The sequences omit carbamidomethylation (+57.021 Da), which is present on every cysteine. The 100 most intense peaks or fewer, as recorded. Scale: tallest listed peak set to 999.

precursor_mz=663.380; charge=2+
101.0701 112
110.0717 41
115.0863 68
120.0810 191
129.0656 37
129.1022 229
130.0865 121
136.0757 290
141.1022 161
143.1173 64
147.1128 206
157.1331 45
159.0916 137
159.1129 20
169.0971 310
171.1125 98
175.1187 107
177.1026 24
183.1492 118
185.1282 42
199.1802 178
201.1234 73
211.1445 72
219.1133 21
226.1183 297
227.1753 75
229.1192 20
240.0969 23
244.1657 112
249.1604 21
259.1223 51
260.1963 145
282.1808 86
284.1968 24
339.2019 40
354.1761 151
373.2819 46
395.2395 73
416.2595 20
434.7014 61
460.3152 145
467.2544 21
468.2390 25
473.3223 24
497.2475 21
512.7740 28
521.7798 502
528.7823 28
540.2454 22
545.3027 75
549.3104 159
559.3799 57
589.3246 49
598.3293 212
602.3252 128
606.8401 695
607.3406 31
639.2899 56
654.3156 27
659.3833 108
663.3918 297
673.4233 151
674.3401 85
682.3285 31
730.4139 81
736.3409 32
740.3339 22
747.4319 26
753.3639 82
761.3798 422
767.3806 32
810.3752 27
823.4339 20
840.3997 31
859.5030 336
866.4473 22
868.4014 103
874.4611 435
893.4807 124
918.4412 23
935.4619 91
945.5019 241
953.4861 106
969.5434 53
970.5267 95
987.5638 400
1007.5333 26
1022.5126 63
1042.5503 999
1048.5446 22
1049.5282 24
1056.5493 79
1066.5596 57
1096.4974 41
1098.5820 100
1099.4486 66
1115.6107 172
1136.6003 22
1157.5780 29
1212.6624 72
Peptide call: IPQQWNVSLLK
Posterior probability: 99%
Formula: C62H100N16O16; Matched intensity: 39%; Bonds covered: 10 of 10; Protein's organism: Sordaria macrospora
Annotation: 606.8401 is y10++, 987.5638 is y8+, 859.5030 is y7+, 129.1022 is y1-H2O+, 598.3293 is y10-NH3++, 147.1128 is y1+, 1115.6107 is y9+, 549.3104 is y9-H2O++, 354.1761 is internal PQQ, 673.4233 is y6+, 460.3152 is y4+, 260.1963 is y2+, 159.0916 is immonium W, 130.0865 is y1-NH3+, 183.1492 is a2+, 101.0701 is immonium Q, 953.4861 is b8+, 1098.5820 is y9-NH3+, 970.5267 is y8-NH3+, 935.4619 is b8-H2O+, 753.3639 is internal PQQWNV, 211.1445 is b2+, 1212.6624 is y10+, 559.3799 is y5+, 1066.5596 is b9+, 969.5434 is y8-H2O+, 373.2819 is y3+, 339.2019 is b3+, 767.3806 is b6+, 607.3406 is y10++ iso1, 1049.5282 is b9-NH3+, 1048.5446 is b9-H2O+, 866.4473 is b7+, 467.2544 is b4+

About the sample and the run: Organism: Sordaria macrospora. The protein sample was treated with trypsin for digestion.